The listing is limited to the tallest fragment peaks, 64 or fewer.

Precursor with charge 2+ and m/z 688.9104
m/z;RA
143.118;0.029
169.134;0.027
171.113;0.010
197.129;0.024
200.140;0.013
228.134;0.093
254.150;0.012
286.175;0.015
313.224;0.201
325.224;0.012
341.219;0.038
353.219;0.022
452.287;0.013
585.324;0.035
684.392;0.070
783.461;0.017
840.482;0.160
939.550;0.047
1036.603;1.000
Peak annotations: 286.18 -> y2 | 585.32 -> y5 | 684.39 -> y6 | 783.46 -> y7 | 840.48 -> y8 | 939.55 -> y9 | 1036.60 -> y10 | 171.11 -> b2 | 228.13 -> b3 | 341.22 -> b4 | 143.12 -> a2 | 200.14 -> a3 | 313.22 -> a4 | 169.13 -> internal PV-28 | 197.13 -> internal PV | 254.15 -> internal PVG | 353.22 -> internal PVGV | 452.29 -> internal PVGVV
Ranking:
1) LGGIPVGVVAVETR(+10) - 99%
Chemical formula: C55[13C]6H107N13[15N]4O18; Calculated monoisotopic mass: 1375.8063 Da; Explained intensity: 99%; Bonds covered: 9 of 13; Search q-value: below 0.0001; From protein: Acetyl-CoA carboxylase 1 (ACACA, Q13085); Precursor neutral mass: 1375.806 Da

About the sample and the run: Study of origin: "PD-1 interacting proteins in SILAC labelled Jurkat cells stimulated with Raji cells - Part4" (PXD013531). Sample source (organism): Homo sapiens. Sample details: strain: Jurkat T cells with heavy-labelled Raji B cells; material: PD-1-OST affinity-purified complexes from cell lysate; extract: Strep-Tactin affinity purification. The protein sample was treated with trypsin for digestion. The instrument used was Orbitrap Fusion Lumos. Note that fragments of known charge are reported as if singly charged.